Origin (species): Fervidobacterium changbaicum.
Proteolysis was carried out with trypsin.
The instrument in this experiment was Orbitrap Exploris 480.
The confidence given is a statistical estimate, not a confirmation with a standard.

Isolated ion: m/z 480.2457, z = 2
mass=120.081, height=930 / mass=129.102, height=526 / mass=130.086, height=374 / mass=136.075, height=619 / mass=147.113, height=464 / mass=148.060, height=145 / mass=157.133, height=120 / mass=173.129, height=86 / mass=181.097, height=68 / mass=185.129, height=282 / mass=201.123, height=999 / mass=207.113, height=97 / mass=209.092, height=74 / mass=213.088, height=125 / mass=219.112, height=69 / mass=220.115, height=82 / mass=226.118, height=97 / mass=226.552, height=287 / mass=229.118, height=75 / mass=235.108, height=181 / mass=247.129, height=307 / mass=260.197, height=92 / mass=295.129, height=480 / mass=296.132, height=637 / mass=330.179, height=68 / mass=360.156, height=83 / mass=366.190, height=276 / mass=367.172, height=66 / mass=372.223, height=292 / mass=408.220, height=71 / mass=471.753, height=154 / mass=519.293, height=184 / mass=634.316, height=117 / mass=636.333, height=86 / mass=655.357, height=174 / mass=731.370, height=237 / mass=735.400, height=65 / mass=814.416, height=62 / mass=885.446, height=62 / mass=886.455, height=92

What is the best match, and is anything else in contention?
DIPDFPQK
Confidence: very strong, 99%

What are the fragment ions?
immonium F = 120.081, y1-H2O = 129.102, y1-NH3 = 130.086, y1 = 147.113, a2 = 201.123, int(PD) = 213.088, int(PQ) = 226.118, b2 = 229.118, int(PDF) = 360.156, y6(2+) = 366.190, y3 = 372.223, y4 = 519.293, y5 = 634.316, y6 = 731.370